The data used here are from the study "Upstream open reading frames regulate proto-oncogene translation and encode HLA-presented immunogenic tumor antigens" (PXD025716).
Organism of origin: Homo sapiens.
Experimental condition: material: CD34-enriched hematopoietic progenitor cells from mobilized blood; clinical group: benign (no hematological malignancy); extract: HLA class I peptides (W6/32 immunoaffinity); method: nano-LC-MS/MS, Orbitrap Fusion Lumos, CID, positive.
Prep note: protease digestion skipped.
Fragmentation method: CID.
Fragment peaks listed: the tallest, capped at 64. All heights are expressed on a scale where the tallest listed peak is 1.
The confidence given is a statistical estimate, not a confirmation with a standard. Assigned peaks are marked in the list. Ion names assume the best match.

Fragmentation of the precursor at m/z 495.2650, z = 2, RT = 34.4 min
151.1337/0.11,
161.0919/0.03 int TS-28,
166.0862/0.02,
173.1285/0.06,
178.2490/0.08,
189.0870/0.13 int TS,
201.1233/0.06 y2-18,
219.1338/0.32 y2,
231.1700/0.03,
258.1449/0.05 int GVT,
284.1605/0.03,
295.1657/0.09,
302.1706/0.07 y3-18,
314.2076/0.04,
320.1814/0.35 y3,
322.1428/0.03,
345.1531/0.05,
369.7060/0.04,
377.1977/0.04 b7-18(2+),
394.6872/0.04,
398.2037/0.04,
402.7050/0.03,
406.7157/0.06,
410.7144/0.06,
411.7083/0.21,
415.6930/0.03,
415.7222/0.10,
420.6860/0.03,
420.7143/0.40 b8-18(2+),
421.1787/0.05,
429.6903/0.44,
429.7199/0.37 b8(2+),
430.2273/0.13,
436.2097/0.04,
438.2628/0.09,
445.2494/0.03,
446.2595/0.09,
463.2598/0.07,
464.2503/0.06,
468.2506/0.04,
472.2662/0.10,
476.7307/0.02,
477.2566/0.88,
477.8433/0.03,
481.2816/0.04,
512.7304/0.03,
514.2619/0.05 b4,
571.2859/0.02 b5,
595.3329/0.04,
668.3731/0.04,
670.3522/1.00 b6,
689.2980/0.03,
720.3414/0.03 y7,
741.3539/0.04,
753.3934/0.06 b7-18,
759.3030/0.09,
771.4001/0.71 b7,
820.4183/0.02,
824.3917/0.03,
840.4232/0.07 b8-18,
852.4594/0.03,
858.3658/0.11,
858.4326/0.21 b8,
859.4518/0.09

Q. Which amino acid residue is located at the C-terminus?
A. Leucine or isoleucine (L/I).

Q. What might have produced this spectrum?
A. IRDEGVTSL, probability 99%

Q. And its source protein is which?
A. Mitochondrial carnitine/acylcarnitine carrier protein (SLC25A20, O43772), residues 257 to 265.